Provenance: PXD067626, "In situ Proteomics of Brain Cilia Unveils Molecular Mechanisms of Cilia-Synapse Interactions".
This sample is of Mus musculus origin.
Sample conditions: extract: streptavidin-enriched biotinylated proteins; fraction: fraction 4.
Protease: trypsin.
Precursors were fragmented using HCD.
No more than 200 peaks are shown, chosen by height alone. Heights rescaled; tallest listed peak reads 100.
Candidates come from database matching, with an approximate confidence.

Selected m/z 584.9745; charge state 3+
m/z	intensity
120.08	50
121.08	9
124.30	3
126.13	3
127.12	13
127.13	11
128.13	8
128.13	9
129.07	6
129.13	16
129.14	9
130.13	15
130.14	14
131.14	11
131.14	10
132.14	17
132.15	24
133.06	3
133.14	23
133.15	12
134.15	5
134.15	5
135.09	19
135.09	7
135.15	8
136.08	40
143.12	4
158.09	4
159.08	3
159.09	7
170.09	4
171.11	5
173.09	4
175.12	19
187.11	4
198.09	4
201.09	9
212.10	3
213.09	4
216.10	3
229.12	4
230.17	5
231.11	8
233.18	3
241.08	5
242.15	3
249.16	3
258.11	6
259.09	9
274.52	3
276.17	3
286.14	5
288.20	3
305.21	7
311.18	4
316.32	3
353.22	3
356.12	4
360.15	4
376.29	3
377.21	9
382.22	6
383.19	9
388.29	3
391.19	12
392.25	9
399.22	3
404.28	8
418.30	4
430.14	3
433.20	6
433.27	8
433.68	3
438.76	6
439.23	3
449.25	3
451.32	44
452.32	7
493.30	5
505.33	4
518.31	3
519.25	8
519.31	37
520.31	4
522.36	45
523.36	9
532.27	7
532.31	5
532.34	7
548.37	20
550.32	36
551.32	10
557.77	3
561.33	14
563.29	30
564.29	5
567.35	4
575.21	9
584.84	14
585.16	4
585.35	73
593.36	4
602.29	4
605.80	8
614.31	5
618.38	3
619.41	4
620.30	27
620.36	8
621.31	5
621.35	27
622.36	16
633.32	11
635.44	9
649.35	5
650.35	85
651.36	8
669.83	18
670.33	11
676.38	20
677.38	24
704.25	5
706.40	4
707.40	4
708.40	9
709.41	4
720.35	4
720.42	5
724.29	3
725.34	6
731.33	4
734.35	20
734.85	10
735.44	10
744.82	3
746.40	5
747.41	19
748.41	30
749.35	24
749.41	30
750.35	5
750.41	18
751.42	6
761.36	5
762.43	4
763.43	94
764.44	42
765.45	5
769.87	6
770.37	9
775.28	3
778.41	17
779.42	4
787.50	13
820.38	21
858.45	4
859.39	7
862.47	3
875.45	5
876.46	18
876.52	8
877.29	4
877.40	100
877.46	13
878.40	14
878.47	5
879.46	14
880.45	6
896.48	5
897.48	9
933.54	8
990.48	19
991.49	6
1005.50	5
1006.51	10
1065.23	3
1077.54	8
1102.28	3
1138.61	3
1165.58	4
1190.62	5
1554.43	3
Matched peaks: 877.40: y_8+; 763.43: b_4+; 650.35: b_3+; 764.44: b_4+ iso1; 519.31: b_2+; 620.30: y_5+; 749.35: y_6+; 132.15: reporter ion; 133.14: reporter ion; 820.38: y_7+; 175.12: y_1+; 990.48: y_9+; 132.14: reporter ion; 129.13: reporter ion; 130.13: reporter ion; 878.40: y_8+ iso1; 130.14: reporter ion; 127.12: reporter ion; 133.15: reporter ion; 391.19: y_3+; 127.13: reporter ion; 131.14: reporter ion; 131.14: reporter ion; 735.44: a_4+; 128.13: reporter ion; 129.14: reporter ion; 135.15: reporter ion; 404.28: b_1+; 519.25: y_4+; 933.54: b_6+; 128.13: reporter ion; 651.36: b_3+ iso1; 876.52: b_5+; 305.21: cleaved tag; 859.39: y_8-H2O+; 258.11: internal GAE; 991.49: y_9+ iso1; 134.15: reporter ion; 750.35: y_6+ iso1; 621.31: y_5+ iso1; 765.45: b_4+ iso2; 134.15: reporter ion; 602.29: y_5-H2O+; 520.31: b_2+ iso1; 158.09: y_1-NH3+; 731.33: y_6-H2O+; 126.13: reporter ion; 242.15: internal LGA; 376.29: a_1+
Candidate peptides:
- [TMTpro]-VDMLLGAETQSER | 0.99
Formula: C67[13C]7H126N18[15N]2O26S
Calculated mass: 1751.9048 Da
Intensity explained: 40%
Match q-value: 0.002
Protein match: Rho guanine nucleotide exchange factor 26 (Arhgef26, D3YYY8)
Taxon: Mus musculus
Neutral mass: 1751.902 Da
Residues the ladder does not order: S11-E12